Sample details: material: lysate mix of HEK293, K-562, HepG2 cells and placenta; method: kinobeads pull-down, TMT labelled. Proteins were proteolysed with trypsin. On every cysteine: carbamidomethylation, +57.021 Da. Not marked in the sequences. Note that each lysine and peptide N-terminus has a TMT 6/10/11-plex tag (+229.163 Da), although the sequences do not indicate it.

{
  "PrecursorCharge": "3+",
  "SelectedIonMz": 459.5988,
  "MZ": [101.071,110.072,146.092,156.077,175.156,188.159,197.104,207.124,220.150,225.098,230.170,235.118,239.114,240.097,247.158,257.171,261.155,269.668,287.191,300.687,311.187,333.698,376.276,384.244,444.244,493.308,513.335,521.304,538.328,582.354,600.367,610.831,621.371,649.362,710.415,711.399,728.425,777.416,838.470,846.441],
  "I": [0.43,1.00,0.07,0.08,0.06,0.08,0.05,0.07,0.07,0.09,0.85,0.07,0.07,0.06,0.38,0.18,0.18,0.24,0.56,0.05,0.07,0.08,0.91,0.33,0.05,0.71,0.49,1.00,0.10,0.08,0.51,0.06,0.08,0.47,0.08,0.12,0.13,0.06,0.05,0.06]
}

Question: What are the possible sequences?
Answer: GPHQQSHK - very high, 99%

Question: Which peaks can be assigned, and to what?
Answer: 101.071 -> Q immonium; 110.072 -> H immonium; 197.104 -> int SH-CO; 207.124 -> int PH-CO; 225.098 -> int SH; 230.170 -> cleaved tag; 235.118 -> int PH; 257.171 -> y2^2+; 261.155 -> b3^2+; 287.191 -> b1; 300.687 -> y3^2+; 376.276 -> y1; 384.244 -> b2; 493.308 -> a3; 513.335 -> y2; 521.304 -> b3; 582.354 -> y3-H2O; 600.367 -> y3; 621.371 -> a4; 649.362 -> b4; 710.415 -> y4-H2O; 711.399 -> y4-NH3; 728.425 -> y4; 777.416 -> b5; 838.470 -> y5-H2O; 846.441 -> b6-H2O

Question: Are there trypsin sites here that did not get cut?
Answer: None present.

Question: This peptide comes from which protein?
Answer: Filaggrin (FLG, P20930), residues 1417 to 1424.